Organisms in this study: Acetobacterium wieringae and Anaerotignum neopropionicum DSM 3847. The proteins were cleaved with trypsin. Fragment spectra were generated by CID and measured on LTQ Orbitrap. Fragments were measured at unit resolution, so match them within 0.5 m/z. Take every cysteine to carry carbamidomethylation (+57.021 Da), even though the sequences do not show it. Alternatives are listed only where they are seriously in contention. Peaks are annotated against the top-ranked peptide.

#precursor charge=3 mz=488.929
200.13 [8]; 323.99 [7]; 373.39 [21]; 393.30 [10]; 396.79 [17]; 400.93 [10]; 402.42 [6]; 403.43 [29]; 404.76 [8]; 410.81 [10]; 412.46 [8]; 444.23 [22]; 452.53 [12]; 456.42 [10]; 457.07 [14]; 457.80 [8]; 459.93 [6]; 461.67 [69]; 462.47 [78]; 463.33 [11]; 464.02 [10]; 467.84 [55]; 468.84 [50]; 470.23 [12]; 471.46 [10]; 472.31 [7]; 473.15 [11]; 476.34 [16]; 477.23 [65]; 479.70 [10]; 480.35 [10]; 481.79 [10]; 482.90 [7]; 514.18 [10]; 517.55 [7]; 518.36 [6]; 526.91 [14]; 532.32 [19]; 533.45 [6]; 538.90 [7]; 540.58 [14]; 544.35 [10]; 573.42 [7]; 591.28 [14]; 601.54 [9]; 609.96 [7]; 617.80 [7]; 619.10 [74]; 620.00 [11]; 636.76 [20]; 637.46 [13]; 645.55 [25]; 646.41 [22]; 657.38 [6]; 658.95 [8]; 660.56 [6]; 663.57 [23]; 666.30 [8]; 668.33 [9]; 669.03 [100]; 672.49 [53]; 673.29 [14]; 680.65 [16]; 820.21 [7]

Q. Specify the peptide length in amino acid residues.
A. It has 14 residues.

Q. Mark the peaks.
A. 669.03 y13^2+; 461.67 y8^2+; 403.43 y4; 645.55 y6; 532.32 y5; 396.79 y7^2+; 540.58 y10^2+; 473.15 b5; 410.81 b8^2+; 544.35 b6; 533.45 y5 isotope

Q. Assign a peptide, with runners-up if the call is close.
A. KGVTSAEM[Oxidation]IEAGKK (prob. 0.99)

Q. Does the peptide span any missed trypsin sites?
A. Number missed: 2, directly after K1 and K13.

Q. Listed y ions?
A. y4, y5, y6, y7, y8, y10 and y13.

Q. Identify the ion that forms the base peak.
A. m/z 669.03 represents y13^2+, namely the last 13 residues (GVTSAEMIEAGKK), charge 2+.

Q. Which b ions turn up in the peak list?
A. b5, b6 and b8.